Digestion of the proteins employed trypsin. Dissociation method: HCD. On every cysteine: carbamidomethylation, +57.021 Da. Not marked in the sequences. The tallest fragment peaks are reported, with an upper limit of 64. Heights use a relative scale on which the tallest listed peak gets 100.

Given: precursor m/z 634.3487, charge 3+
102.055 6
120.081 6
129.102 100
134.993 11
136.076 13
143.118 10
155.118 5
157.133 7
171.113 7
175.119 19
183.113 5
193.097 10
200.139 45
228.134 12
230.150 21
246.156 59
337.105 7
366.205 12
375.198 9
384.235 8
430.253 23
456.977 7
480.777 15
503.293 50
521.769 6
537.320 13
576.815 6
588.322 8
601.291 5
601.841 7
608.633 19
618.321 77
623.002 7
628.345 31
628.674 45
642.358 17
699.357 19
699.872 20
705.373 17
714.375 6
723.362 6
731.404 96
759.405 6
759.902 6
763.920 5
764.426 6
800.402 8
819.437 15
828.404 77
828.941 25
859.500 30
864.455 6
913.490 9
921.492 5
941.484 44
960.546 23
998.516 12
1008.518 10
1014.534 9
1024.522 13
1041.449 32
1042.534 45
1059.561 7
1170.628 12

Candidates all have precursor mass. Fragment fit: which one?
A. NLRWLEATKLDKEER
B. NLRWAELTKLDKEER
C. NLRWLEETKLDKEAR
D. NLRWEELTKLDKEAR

Option D: NLRWEELTKLDKEAR. Totals of matched b and y ions: 4 for A, 4 for B, 21 for C and 25 for D.

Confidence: 99%
Fragment ions:
102.055  immonium E
175.119  y1
200.139  a2
228.134  b2
230.150  internal TK
246.156  y2
366.205  y6 2+
375.198  y3
384.235  b3
430.253  y7 2+
480.777  y8 2+
503.293  y4
521.769  b8 2+
537.320  y9 2+
576.815  b9-H2O 2+
601.291  y5-NH3
601.841  y10 2+
618.321  y5
628.345  p-H2O 3+
628.674  p-NH3 3+
642.358  b10 2+
699.357  b5
699.872  b11 2+
714.375  y6-NH3
731.404  y6
759.405  y12 2+
759.902  y12 2+ isotope
763.920  b12 2+
764.426  b12 2+ isotope
800.402  a6
819.437  b13-H2O 2+
828.404  b6
828.941  y13-NH3 2+
859.500  y7
913.490  a7
941.484  b7
960.546  y8
1014.534  a8
1024.522  b8-H2O
1042.534  b8
1170.628  b9